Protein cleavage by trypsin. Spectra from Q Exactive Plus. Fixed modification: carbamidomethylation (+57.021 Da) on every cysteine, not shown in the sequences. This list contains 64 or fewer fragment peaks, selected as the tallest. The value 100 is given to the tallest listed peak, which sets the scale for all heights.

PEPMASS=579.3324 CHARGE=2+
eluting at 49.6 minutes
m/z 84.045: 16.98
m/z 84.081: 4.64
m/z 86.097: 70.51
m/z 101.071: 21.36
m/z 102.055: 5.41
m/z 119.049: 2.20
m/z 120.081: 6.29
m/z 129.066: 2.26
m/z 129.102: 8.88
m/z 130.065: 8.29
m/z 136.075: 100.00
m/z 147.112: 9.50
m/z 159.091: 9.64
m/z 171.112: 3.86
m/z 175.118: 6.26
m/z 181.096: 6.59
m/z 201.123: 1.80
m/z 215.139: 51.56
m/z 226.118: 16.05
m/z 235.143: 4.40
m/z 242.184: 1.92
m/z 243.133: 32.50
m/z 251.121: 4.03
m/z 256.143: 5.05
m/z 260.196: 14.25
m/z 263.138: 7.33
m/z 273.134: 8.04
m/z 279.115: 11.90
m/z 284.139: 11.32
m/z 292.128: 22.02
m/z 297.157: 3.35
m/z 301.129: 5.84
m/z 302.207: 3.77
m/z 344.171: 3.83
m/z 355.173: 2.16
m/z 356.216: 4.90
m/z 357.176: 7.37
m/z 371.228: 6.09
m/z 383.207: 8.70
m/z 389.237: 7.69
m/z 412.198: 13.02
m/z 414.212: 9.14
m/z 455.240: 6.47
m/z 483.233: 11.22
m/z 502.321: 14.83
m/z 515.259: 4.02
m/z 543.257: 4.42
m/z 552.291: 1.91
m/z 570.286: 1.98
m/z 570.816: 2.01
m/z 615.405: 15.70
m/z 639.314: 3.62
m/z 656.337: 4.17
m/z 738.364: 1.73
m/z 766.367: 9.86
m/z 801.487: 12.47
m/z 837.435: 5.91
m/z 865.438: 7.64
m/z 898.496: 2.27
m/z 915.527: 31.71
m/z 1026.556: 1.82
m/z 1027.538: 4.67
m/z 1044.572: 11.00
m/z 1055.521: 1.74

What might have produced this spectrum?
LENWLLELK [secure]

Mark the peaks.
E-H2O immonium at 84.045, K-NH3 immonium at 84.081, L/I immonium at 86.097, E immonium at 102.055, y1-H2O at 129.102, y1 at 147.112, W immonium at 159.091, a2 at 215.139, y2-H2O at 242.184, b2 at 243.133, y2 at 260.196, internal NW-CO at 273.134, internal NW at 301.129, internal LLE at 356.216, b3 at 357.176, y3-H2O at 371.228, y3 at 389.237, internal NWL at 414.212, y4 at 502.321, a4 at 515.259, b4 at 543.257, precursor-NH3(2+) at 570.816, y5 at 615.405, b5-NH3 at 639.314, b5 at 656.337, y6 at 801.487, y7-NH3 at 898.496, y7 at 915.527, y8-H2O at 1026.556, y8-NH3 at 1027.538, y8 at 1044.572

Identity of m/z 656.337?
The annotation at m/z 656.337 is b5, which stands for the first 5 residues (LENWL), charge 1+.

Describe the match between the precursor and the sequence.
Calculated m/z 579.3319 implies an error of +0.9 ppm.